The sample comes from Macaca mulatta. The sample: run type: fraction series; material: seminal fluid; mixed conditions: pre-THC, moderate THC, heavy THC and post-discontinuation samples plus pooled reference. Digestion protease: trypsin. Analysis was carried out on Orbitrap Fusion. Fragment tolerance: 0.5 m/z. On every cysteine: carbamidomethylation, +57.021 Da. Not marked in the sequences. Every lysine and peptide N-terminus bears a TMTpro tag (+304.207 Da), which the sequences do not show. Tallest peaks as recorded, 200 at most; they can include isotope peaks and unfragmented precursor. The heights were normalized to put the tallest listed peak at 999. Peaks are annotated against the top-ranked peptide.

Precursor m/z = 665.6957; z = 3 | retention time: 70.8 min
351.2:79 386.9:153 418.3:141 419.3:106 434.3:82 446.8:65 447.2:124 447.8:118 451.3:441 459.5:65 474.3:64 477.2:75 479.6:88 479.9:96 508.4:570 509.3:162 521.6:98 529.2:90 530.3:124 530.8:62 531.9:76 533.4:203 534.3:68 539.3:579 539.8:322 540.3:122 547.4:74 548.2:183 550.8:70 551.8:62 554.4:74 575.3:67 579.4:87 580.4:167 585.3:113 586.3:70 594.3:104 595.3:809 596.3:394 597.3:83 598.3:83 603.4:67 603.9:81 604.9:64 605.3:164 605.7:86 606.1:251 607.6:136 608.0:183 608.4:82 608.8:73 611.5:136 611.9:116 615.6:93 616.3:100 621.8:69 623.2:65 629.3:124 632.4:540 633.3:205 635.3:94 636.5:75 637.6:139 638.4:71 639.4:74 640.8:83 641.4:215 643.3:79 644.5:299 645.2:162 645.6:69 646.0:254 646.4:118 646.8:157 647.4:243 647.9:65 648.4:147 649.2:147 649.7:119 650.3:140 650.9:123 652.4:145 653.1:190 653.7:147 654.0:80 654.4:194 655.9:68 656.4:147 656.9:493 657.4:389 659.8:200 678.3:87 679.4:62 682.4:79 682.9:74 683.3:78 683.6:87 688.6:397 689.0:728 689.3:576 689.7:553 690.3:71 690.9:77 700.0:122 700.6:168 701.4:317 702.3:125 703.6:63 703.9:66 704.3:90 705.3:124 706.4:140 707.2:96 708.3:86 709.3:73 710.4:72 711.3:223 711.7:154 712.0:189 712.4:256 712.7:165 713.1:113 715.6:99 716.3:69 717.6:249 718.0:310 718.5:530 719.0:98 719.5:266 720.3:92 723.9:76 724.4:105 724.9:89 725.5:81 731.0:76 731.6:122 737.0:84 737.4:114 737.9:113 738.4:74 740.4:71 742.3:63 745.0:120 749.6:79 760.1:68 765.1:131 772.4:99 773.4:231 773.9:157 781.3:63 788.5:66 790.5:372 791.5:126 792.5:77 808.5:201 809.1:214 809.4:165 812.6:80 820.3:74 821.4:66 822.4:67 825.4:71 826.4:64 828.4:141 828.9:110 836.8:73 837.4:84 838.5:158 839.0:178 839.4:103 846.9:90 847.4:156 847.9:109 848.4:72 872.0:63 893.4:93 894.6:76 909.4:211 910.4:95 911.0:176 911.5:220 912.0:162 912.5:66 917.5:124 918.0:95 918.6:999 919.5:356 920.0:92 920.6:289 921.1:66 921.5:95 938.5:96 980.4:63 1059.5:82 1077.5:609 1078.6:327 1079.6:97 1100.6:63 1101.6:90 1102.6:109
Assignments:
mz,ion
434.3,b_1
477.2,y_4
533.4,b_2
534.3,b_2 M+1
539.3,y_10 2+
548.2,y_5
632.4,b_3
633.3,b_3 M+1
643.3,y_6-H2O
682.4,y_13 2+
790.5,b_5
791.5,b_5 M+1
808.5,y_7
872.0,b_14 2+
909.4,y_8
910.4,y_8 M+1
918.6,b_6
919.5,b_6 M+1
980.4,y_9
1077.5,y_10
1078.6,y_10 M+1
Proposed sequence: EVVSAQPATFLAHSPH (confidence 0.99)
Calculated monoisotopic mass: 1994.0546 Da
Error: +5.3 ppm
Intensity explained: 18%
Bonds covered: 11 of 15
Protein match: Progranulin (GRN, F7HAN1)
Protein's organism: Macaca mulatta
Specificity: one end was not made by the enzyme